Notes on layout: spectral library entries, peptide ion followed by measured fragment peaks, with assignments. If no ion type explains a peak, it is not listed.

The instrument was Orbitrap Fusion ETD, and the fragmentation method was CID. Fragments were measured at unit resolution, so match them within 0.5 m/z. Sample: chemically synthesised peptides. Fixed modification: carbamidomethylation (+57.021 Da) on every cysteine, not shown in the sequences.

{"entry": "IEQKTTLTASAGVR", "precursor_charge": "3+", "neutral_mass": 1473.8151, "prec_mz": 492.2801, "mass": [243.2, 331.3, 402.3, 407.9, 458.5, 489.3, 537.4, 560.3, 561.3, 563.9, 572.8, 616.8, 661.3, 681.6, 814.5], "int": [259, 999, 431, 267, 369, 109, 335, 452, 108, 373, 189, 592, 320, 135, 223], "ion": ["b2", "y7^2 or y3", "y4", "b7^2", "b8^2", "y5", "b10^2", "y6", "y6 13C", "b11-H2O^2", "b11^2", "y12^2", "y7", "y13^2", "b7"]}
Certainty: 99%

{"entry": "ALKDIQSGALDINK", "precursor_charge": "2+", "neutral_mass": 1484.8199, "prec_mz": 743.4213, "mass": [356.3, 374.3, 411.2, 428.3, 489.3, 541.4, 602.4, 651.5, 669.4, 708.2, 730.6, 734.2, 817.4, 928.5, 945.6, 997.7, 1058.7, 1112.7, 1173.6, 1174.7, 1225.7], "int": [210, 162, 148, 184, 138, 259, 116, 833, 229, 322, 291, 999, 434, 265, 294, 125, 241, 330, 400, 170, 177], "ion": ["y3-H2O", "y3", "b4-NH3", "b4", "y4", "b5", "y5", "y12^2 or b6-H2O", "b6", "y13^2", "y7", "prec-H2O^2", "y8", "y9-NH3", "y9", "b10", "y10", "b11", "y11", "y11 13C", "b12"]}
Certainty: 99%

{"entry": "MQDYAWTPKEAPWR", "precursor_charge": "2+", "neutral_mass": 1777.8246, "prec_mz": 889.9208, "mass": [375.2, 458.2, 459.2, 510.2, 529.3, 530.3, 538.2, 609.3, 621.6, 658.4, 659.4, 703.1, 760.7, 767.3, 786.4, 795.3, 796.4, 824.6, 866.5, 878.4, 881.1, 883.5, 884.5, 896.4, 984.5, 985.5, 1170.6, 1171.6, 1232.5, 1241.6, 1242.6, 1250.5, 1251.5, 1321.5, 1322.5, 1404.7, 1519.7, 1520.7], "int": [119, 181, 48, 45, 507, 184, 47, 87, 84, 134, 49, 620, 299, 43, 39, 110, 52, 91, 44, 75, 391, 999, 398, 67, 832, 464, 645, 433, 62, 326, 216, 218, 110, 124, 80, 48, 96, 98], "ion": ["b3", "y3", "y3 13C", "a4", "y4", "y4 13C", "b4", "b5", "y10^2", "y5", "y5 13C", "y11^2", "y12^2", "a6", "y6", "b6", "b6 13C", "y13^2", "y7-NH3", "b7-H2O", "prec-H2O^2", "y7", "y7 13C", "b7", "y8", "y8 13C", "y9", "y9 13C", "b10-H2O", "y10", "y10 13C", "b10", "b10 13C", "b11", "b11 13C", "y11", "y12", "y12 13C"]}
Certainty: 99%

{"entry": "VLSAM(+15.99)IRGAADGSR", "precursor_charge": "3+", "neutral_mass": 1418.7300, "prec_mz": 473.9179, "mass": [185.1, 213.2, 468.1, 561.0, 595.5, 604.6, 661.0], "int": [63, 72, 301, 39, 24, 999, 60], "ion": ["a2", "b2", "prec-H2O^3", "y11^2", "y12-H2O^2", "y12^2", "y13^2"]}
Certainty: 99%